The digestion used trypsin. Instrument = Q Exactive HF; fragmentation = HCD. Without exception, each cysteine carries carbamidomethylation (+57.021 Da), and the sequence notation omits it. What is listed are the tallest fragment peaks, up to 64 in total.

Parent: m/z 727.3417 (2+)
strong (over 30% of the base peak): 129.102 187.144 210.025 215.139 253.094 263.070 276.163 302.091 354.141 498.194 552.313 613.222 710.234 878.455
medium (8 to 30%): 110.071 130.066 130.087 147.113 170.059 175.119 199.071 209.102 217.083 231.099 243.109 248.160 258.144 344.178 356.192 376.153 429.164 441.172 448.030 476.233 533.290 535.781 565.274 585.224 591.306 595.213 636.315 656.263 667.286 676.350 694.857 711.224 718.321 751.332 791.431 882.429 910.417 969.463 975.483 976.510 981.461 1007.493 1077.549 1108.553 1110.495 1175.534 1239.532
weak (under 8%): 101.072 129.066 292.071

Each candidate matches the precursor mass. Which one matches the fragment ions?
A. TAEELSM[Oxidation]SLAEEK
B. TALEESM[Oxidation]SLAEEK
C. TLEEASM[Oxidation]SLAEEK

Pick C, TLEEASM[Oxidation]SLAEEK. Looking at matched b and y ions, we get 4 for A, 4 for B and 9 for C.

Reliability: near certain
Marked peaks: 129.102 is y1-H2O, 130.087 is y1-NH3, 147.113 is y1, 187.144 is a2, 215.139 is b2, 258.144 is y2-H2O, 344.178 is b3, 476.233 is y4, 676.350 is y6, 718.321 is p-H2O++, 910.417 is y8, 981.461 is y9, 1110.495 is y10, 1175.534 is y11-CH4SO, 1239.532 is y11